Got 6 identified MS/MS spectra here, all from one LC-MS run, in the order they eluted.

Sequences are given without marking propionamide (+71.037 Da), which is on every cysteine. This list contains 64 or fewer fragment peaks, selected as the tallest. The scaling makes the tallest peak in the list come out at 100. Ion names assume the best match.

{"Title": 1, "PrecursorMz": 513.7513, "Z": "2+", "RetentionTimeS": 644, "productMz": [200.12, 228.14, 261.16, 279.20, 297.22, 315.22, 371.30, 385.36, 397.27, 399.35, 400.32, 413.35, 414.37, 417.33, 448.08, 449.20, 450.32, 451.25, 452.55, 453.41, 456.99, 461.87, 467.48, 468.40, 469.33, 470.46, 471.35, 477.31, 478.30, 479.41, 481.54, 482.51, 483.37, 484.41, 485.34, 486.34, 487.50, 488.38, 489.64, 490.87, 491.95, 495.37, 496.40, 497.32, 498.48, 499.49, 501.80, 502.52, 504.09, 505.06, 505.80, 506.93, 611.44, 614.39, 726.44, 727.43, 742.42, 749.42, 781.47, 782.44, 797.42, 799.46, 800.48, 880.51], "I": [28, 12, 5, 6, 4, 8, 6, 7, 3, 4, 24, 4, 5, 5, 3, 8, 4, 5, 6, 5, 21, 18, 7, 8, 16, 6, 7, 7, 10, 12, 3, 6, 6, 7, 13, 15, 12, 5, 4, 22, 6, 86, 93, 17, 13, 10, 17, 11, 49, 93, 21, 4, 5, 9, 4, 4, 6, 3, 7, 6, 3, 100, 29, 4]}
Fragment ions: 371.30 y3 | 486.34 y4 | 614.39 y5 | 742.42 y6 | 799.46 y7 | 400.32 y7++ | 456.99 y8++ | 228.14 b2 | 413.35 b4 | 880.51 b8 | 469.33 y4-NH3 | 781.47 y7-H2O | 726.44 b7-NH3 | 200.12 a2 | 505.06 prec-H2O++ | 470.46 y4-NH3 isotope | 800.48 y7 isotope
Ranking:
* NIGQQDSHK 0.99
Monoisotopic mass: 1025.4890 Da | Protein: Glutamate 2,3-aminomutase (eam, Q185C5) | Protein's organism: Clostridioides difficile | Measured neutral mass: 1025.488 Da

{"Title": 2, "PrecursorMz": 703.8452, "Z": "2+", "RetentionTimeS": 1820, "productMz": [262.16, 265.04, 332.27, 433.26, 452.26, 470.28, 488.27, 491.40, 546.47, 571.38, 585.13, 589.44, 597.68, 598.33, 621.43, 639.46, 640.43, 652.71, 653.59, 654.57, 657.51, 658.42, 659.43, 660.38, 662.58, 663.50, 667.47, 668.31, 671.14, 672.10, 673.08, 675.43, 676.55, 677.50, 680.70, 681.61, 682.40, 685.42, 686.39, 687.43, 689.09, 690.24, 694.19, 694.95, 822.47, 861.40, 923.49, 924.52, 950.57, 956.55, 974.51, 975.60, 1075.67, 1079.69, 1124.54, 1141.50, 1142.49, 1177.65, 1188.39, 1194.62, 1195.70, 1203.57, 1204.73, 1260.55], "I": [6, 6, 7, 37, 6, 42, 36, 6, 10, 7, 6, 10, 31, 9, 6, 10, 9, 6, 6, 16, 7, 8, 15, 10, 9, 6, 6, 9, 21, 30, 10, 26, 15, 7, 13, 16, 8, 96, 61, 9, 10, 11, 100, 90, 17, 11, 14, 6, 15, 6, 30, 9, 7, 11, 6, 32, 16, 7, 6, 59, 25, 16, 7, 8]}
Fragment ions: 332.27 y3 | 433.26 y4 | 546.47 y5 | 675.43 y6 | 822.47 y7 | 950.57 y8 | 1079.69 y9 | 1194.62 y10 | 597.68 y10++ | 654.57 y11++ | 861.40 b7 | 974.51 b8 | 1075.67 b9 | 1203.57 b10 | 1260.55 b11 | 657.51 y6-H2O | 658.42 y6-NH3 | 1177.65 y10-NH3 | 956.55 b8-H2O | 975.60 b8 isotope | 1195.70 y10 isotope | 1204.73 b10 isotope
Ranking:
* VIDEQM(+15.99)EITQGK 0.99
Monoisotopic mass: 1405.6759 Da | Protein: Peptidase, M16 family (CD630_26610, Q182Z5) | Protein's organism: Clostridioides difficile | Measured neutral mass: 1405.676 Da

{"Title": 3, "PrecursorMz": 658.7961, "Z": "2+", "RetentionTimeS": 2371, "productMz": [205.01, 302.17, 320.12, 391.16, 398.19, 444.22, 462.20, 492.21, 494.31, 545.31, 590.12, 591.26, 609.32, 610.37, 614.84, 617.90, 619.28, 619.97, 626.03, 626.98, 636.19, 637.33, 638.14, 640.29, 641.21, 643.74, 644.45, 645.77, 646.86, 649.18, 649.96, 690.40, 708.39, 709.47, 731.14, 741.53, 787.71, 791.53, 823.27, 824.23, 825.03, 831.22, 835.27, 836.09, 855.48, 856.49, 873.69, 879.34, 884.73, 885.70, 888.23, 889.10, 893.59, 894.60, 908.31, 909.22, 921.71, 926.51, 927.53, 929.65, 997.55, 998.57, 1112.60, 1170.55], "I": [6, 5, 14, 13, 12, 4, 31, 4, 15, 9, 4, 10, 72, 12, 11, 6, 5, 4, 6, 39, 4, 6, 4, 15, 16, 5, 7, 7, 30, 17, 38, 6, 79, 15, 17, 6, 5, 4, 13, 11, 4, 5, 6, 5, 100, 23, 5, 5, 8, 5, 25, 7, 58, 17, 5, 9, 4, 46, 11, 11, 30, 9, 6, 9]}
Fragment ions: 494.31 y4 | 708.39 y6 | 855.48 y7 | 926.51 y8 | 997.55 y9 | 1112.60 y10 | 205.01 b2 | 320.12 b3 | 391.16 b4 | 462.20 b5 | 823.27 b8 | 1170.55 b11 | 302.17 b3-H2O | 444.22 b5-H2O | 591.26 b6-H2O | 609.32 y5 or b6 | 649.96 prec-H2O++ | 709.47 y6 isotope | 856.49 y7 isotope | 927.53 y8 isotope | 998.57 y9 isotope
Ranking:
* M(+15.99)GDAAFVDSM(+15.99)IK 0.99
Monoisotopic mass: 1315.5788 Da | Protein: Acetyl-CoA acetyltransferase (thlA, Q18AR0) | Protein's organism: Clostridioides difficile | Measured neutral mass: 1315.578 Da

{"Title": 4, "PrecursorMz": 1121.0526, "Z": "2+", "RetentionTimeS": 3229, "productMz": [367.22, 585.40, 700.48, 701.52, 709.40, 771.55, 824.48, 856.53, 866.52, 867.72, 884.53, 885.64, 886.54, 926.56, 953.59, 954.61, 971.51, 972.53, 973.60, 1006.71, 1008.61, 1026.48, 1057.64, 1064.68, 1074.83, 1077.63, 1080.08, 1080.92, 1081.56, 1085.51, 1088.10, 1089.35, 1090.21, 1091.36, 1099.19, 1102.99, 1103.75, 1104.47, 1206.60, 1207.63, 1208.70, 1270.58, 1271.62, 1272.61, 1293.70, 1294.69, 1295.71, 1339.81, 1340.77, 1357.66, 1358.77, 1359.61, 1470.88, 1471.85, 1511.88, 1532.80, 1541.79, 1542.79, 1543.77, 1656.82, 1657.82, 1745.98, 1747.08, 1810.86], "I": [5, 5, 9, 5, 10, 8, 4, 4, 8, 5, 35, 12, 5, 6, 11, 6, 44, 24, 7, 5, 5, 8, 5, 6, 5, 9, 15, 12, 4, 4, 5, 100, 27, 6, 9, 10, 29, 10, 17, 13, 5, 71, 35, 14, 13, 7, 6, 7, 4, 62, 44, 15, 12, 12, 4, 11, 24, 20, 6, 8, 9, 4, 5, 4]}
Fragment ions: 367.22 y3 | 709.40 y6 | 824.48 y7 | 1026.48 y9 | 1270.58 y11 | 1357.66 y12 | 1470.88 y13 | 1541.79 y14 | 1656.82 y15 | 1064.68 y19++ | 585.40 b5 | 700.48 b6 | 884.53 b8 | 971.51 b9 | 1532.80 b14 | 1745.98 b16 | 1008.61 y9-H2O | 866.52 b8-H2O | 953.59 b9-H2O | 856.53 a8 | 701.52 b6 isotope | 972.53 b9 isotope | 1271.62 y11 isotope | 1358.77 y12 isotope | 1471.85 y13 isotope | 1542.79 y14 isotope | 1657.82 y15 isotope | 1747.08 b16 isotope
Ranking:
* LKETLDALSPM(+15.99)TTDNVEGYK 0.99
Monoisotopic mass: 2240.0882 Da | Protein: D-proline reductase proprotein prdA (prdA, Q17ZY9) | Protein's organism: Clostridioides difficile | Measured neutral mass: 2240.091 Da

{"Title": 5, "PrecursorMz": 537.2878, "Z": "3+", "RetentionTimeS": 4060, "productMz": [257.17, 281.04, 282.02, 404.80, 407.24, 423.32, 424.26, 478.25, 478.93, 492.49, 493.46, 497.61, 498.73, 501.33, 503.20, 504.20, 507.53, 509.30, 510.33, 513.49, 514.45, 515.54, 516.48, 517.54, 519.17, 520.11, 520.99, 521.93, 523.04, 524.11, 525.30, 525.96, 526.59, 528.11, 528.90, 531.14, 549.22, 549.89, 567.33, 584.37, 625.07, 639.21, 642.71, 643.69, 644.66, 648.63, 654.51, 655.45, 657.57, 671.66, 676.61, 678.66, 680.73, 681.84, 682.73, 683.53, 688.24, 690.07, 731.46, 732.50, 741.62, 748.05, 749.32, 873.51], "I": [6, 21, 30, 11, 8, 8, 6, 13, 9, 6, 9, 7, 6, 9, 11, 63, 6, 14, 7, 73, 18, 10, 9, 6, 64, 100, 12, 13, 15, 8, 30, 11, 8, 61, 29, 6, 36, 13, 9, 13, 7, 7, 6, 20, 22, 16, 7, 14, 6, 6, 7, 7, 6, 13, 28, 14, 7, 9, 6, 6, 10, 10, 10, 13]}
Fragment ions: 257.17 y5++ | 584.37 y6 | 655.45 y7 | 478.25 b9++ | 549.22 b11++ | 654.51 b13++ | 690.07 b14++ | 513.49 y5 or y11++ | 567.33 b5-H2O or y6-NH3
Ranking:
* EDQLVDALAAAPIAGR 0.90
Monoisotopic mass: 1608.8471 Da | Protein: Precursor of the S-layer proteins (slpA, Q183M8) | Protein's organism: Clostridioides difficile | Measured neutral mass: 1608.842 Da

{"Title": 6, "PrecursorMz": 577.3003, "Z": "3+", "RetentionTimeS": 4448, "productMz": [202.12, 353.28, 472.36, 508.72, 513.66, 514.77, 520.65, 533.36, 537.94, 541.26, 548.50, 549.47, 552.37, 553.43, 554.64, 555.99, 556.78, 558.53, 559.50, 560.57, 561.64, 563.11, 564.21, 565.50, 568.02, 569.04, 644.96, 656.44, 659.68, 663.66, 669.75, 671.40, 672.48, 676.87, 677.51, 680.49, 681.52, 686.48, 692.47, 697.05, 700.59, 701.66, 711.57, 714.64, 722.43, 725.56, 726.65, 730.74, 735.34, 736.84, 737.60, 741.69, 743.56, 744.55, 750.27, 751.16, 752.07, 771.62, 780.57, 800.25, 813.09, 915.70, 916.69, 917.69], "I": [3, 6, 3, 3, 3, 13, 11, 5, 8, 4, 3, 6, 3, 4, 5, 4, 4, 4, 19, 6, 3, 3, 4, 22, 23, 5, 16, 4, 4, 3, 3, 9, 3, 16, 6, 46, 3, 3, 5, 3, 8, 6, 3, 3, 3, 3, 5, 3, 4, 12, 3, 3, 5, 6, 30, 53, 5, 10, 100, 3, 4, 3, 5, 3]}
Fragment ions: 537.94 y10++ | 644.96 y12++ | 680.49 y13++ | 736.84 y14++ | 780.57 y15++ | 520.65 y15+++ | 656.44 b7 | 559.50 b12++ | 671.40 y13-H2O++ | 514.77 y15-H2O+++ | 771.62 y7 or y15-H2O++
Ranking:
* GISIADVMTAGTHTISR 0.99
Monoisotopic mass: 1728.8829 Da | Protein: 6-phospho-beta-glucosidase, bglA7 (bglA7, Q184X3) | Protein's organism: Clostridioides difficile | Measured neutral mass: 1728.879 Da

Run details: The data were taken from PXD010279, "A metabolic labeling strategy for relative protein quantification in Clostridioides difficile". The sample material stems from Clostridioides difficile 630. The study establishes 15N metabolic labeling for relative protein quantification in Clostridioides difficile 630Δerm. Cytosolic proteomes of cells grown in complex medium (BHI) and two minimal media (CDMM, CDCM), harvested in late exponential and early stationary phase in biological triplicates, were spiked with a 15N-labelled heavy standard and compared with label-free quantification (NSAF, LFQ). Cytosolic protein from sonicated cells, 14N sample mixed 1:1 with 15N heavy standard, SDS-PAGE with 10 gel slices, in-gel trypsin digestion, iRT peptides; nanoLC C18 80 min gradient, LTQ Orbitrap Velos Pro, top-20 DDA. Conditions of this sample: strain: 630Δerm; material: cells; extract: cytosolic protein fraction; medium: brain heart infusion (BHI) complex medium; time: late exponential phase; internal standard: 15N-labelled cells grown on 15N-CDCM. Enzyme used for proteolysis: trypsin. MS instrument: LTQ Orbitrap Velos | fragmentation: CID. Fragment tolerance: 0.5 m/z.